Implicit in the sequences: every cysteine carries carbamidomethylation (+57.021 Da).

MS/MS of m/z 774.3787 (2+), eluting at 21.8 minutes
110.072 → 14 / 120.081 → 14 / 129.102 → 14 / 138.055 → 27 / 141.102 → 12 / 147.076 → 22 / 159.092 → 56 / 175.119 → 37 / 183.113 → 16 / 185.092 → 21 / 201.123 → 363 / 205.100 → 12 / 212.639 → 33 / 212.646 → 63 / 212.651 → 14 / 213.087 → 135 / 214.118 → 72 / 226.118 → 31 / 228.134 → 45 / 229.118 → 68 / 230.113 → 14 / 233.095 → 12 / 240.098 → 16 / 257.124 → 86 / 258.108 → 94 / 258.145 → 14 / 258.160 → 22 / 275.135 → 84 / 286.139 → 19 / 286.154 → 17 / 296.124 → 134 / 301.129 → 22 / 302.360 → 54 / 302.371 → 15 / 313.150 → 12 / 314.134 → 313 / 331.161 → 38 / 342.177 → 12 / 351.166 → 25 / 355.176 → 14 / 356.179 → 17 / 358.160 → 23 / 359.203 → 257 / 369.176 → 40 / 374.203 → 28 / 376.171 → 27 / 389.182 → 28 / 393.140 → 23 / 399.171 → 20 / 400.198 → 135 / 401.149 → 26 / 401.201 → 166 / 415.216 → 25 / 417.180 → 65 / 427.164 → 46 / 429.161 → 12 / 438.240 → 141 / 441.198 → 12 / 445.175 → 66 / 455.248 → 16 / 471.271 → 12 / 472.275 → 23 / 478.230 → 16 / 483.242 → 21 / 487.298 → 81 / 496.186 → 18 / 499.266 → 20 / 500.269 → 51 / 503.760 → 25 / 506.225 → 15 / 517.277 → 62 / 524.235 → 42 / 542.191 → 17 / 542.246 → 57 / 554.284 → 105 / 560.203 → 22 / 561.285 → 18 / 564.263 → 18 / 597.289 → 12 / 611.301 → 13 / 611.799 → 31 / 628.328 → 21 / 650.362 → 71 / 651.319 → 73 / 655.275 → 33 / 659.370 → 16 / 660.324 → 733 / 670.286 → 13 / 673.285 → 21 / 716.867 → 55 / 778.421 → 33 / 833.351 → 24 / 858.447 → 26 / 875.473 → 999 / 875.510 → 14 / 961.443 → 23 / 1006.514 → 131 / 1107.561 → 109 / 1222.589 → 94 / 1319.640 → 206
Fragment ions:
* 175.119 = y1
* 359.203 = y3
* 487.298 = y4
* 650.362 = y5
* 778.421 = y6
* 875.473 = y7
* 438.240 = y7++
* 1006.514 = y8
* 503.760 = y8++
* 1107.561 = y9
* 554.284 = y9++
* 1222.589 = y10
* 611.799 = y10++
* 1319.640 = y11
* 660.324 = y11++
* 716.867 = y12++
* 229.118 = b2
* 441.198 = b4
* 542.246 = b5
* 673.285 = b6
* 342.177 = y3-NH3
* 858.447 = y7-NH3
* 651.319 = y11-H2O++
* 524.235 = b5-H2O
* 655.275 = b6-H2O
* 201.123 = a2
* 185.092 = internal PS
* 205.100 = internal TM-CO
* 213.087 = internal PD
* 226.118 = internal PQ
* 233.095 = internal TM
* 296.124 = internal PDT-H2O
* 314.134 = internal PDT
* 389.182 = internal PQY
* 445.175 = internal PDTM
* 517.277 = internal PQYK
* 670.286 = internal PDTMPQ
Assignment: DLPDTMPQYKPSR, probability 99%
Molecular formula: C67H106N18O22S
Theoretical neutral mass: 1546.7450 Da
Mass error: -1.4 ppm
Backbone bonds with an ion: 11 of 12
Order not shown by the fragments: P11-S12

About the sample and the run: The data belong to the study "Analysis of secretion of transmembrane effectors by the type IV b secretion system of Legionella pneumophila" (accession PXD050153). The sample derives from Legionella pneumophila. The digesting enzyme was trypsin. The instrument in this experiment was Q Exactive; ions were fragmented by HCD.